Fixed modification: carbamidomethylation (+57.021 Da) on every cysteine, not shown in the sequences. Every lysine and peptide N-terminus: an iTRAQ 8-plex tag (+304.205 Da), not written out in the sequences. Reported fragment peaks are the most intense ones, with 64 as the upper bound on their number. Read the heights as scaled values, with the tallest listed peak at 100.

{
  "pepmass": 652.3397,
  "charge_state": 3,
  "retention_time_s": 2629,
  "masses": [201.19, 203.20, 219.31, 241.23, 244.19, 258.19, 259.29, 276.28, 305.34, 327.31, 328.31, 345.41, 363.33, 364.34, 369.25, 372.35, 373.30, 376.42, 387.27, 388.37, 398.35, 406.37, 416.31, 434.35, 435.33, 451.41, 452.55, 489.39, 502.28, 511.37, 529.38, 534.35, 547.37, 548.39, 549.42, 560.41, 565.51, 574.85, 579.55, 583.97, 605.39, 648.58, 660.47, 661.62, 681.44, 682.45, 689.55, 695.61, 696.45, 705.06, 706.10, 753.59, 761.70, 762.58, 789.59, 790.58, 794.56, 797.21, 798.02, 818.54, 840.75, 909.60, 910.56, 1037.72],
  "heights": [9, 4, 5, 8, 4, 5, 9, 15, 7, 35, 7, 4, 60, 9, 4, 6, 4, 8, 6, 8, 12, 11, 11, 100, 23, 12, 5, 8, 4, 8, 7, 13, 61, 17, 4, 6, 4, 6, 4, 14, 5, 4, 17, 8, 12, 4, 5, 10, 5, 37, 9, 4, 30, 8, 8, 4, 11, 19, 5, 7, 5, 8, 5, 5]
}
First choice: TQM(+15.99)LDQEELLASTR [0.99]
Chemical formula: C74[13C]7H139N22[15N]O30S; Precursor error: -0.6 ppm; Matched intensity: 68%; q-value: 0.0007; Protein match: Kinesin-1 heavy chain (Kif5b, Q2PQA9); Location: 451-464; Residues whose order the peaks leave open: T13-R14
Annotated peaks:
| m/z | ion |
|---|---|
| 434.35 | y(4) |
| 547.37 | y(5) |
| 363.33 | y(3) |
| 705.06 | b(9)++ |
| 761.70 | b(10)++ |
| 435.33 | y(4) isotope |
| 797.21 | b(11)++ |
| 548.39 | y(5) isotope |
| 660.47 | y(6) |
| 276.28 | y(2) |
| 583.97 | b(7)++ |
| 534.35 | b(2) |
| 681.44 | b(3) |
| 416.31 | y(4)-H2O |
| 406.37 | b(1) |
| 794.56 | b(4) |
| 364.34 | y(3) isotope |
| 259.29 | y(2)-NH3 |
| 789.59 | y(7) |
| 661.62 | y(6) isotope |
| 909.60 | b(5) |
| 529.38 | y(5)-H2O |
| 574.85 | b(7)-H2O++ |
| 910.56 | b(5) isotope |
| 1037.72 | b(6) |
| 790.58 | y(7) isotope |
| 648.58 | b(8)++ |
| 682.45 | b(3) isotope |

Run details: Material from Rattus rattus was analysed. Conditions of this sample: material: INS-1E insulinoma cells; strain: INS-1E. The protein sample was treated with trypsin for digestion. Acquisition: CID on LTQ Orbitrap Velos. The fragment scans are low resolution (about ±0.5 m/z).